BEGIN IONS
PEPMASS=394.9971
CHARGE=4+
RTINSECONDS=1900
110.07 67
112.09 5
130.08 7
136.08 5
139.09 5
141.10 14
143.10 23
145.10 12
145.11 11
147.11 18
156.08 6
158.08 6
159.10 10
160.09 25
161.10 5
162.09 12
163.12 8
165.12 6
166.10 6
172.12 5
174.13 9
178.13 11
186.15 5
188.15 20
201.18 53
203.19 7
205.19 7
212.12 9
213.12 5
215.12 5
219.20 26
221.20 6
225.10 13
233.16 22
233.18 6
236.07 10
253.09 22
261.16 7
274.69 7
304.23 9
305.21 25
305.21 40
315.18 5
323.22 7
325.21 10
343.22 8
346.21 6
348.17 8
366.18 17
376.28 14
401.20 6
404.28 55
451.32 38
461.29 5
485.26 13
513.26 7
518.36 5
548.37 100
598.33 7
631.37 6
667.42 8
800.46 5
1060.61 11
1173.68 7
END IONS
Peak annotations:
imm H 110.07
y2 2+ 274.69
cleaved tag 305.21
y3 2+ 343.22
a1 376.28
b1 404.28
y1 451.32
y2 548.37
y3-H2O 667.42
y4 800.46
y6 1060.61
y7 1173.68
Likeliest peptide: (+304.21)-VLFLDHPK(+304.21) [99%]
Modified residues: an iTRAQ 8-plex tag on the N-terminus and an iTRAQ 8-plex tag on K8
Precursor error: -0.3 ppm
Share of listed intensity explained: 39%
Bond coverage: 6 of 7
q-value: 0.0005

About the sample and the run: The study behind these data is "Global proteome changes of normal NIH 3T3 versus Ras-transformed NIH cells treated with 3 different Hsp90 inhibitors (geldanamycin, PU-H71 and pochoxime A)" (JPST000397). Source organism: Mus musculus. Sample details: material: cultured fibroblast cells; time: 24 h treatment; medium: DMEM with 10% fetal bovine serum; mixed in run: normal NIH-3T3 and Ras-transformed NIH-3T3 cells treated with vehicle (DMSO), geldanamycin, PU-H71 or pochoxime A. Cleaved with trypsin. The mass spectrometer was TripleTOF 5600.